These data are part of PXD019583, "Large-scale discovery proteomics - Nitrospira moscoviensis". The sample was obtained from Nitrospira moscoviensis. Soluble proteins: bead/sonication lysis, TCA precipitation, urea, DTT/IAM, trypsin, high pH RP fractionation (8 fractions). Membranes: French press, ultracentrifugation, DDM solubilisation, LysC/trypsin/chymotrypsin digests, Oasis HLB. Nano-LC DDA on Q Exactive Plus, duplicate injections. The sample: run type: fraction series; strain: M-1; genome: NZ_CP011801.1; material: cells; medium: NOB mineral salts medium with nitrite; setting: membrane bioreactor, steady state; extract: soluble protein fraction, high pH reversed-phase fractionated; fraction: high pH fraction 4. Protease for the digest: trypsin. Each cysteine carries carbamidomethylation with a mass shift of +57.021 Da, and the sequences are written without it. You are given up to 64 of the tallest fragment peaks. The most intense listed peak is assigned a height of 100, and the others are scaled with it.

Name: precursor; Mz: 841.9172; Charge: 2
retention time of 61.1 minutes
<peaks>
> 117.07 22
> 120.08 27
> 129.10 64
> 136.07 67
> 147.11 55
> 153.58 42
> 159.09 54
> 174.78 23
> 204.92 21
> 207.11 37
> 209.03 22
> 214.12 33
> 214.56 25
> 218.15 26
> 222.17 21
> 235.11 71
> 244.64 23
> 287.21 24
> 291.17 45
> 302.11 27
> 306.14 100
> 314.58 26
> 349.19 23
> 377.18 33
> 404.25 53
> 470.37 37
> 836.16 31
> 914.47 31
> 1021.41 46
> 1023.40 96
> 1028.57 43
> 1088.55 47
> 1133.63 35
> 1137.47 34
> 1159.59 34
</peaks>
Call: YAAAFAGQDGEVVISGK (confidence 99%)
PTMs: none
Chemical formula: C75H115N19O25
Precursor error: -6.7 ppm
Explained intensity: 48%
Backbone bonds with an ion: 8 of 16
Taxon: Nitrospira moscoviensis
Measured neutral mass: 1681.820 Da
Stretches of unproven order: Y1-A2, G7-V13, S15-G16
Peak assignments: y1 = 147.11 | y3 = 291.17 | y4 = 404.25 | y11 = 1088.55 | y12 = 1159.59 | b2 = 235.11 | b3 = 306.14 | b4 = 377.18 | y1-H2O = 129.10 | a2 = 207.11 | internal AAA = 214.12 | immonium F = 120.08 | immonium Y = 136.07